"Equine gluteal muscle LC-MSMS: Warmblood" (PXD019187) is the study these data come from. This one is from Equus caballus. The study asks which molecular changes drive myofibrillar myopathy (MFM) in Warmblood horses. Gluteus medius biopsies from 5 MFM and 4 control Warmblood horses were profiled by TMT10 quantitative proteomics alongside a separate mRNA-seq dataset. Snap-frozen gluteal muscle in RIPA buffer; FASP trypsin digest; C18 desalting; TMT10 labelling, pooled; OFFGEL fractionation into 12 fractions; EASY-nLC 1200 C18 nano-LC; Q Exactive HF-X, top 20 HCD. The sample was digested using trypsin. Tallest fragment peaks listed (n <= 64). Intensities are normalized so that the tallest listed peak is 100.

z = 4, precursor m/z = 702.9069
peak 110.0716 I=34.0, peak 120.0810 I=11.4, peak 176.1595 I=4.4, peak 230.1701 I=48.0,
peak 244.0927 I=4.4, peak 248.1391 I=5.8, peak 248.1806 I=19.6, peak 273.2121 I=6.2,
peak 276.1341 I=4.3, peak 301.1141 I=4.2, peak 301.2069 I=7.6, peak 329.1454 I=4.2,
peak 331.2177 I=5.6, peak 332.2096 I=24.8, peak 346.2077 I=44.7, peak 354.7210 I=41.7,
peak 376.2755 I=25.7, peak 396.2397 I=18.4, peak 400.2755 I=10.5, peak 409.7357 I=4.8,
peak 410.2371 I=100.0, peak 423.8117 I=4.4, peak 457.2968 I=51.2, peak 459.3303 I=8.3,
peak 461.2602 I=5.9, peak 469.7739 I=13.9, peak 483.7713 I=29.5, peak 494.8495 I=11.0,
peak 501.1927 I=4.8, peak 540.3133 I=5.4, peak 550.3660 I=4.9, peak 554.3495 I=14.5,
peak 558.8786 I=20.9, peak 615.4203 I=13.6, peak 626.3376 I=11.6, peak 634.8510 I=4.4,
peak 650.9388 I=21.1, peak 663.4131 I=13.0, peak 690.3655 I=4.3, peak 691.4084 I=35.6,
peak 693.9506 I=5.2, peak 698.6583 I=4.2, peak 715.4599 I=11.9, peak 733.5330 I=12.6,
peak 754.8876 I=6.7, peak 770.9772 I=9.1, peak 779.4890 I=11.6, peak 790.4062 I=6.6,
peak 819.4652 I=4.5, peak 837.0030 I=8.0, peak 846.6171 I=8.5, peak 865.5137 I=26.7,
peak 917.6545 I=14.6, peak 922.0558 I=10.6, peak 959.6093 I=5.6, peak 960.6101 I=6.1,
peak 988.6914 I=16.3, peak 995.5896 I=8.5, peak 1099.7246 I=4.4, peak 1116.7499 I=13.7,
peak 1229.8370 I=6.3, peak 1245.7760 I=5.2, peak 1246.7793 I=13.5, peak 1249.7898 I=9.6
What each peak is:
Imm-H	110.0716
Imm-F	120.0810
cleaved tag	230.1701
int DQ	244.0927
int QF-CO	248.1391
a1	273.2121
int QF	276.1341
int GDQ	301.1141
b1	301.2069
int QEA	329.1454
b5++	346.2077
y1	376.2755
b2	400.2755
b6++	410.2371
y3++	423.8117
b3	457.2968
y4++	459.3303
b7++	483.7713
y5++	494.8495
b8++	540.3133
y6-NH3++	550.3660
b4	554.3495
y6++	558.8786
y7++	615.4203
b10++	626.3376
y8++	650.9388
a5	663.4131
b11++	690.3655
b5	691.4084
p-NH3++++	698.6583
y9++	715.4599
y2	733.5330
b12++	754.8876
y10-NH3++	770.9772
y10++	779.4890
b13++	790.4062
b6	819.4652
y11++	837.0030
y3	846.6171
y12++	865.5137
y4	917.6545
y13++	922.0558
y5	988.6914
y14++	995.5896
y6-NH3	1099.7246
y6	1116.7499
y7	1229.8370
Matches:
1. (tmt)-AVGPHQFLGDQEAIQAAIK(tmt)K(tmt) (very high)
PTMs: a TMT 6/10/11-plex tag on the N-terminus, a TMT 6/10/11-plex tag on K19 and a TMT 6/10/11-plex tag on K20
Monoisotopic mass: 2807.6266 Da
Share of listed intensity explained: 79%
Backbone bonds with an ion: 19 of 19
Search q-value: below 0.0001
From protein: phosphoglycerate mutase (2,3-diphosphoglycerate-dependent) (K9KDK1)
Protein positions: 153-172
Observed mass: 2807.598 Da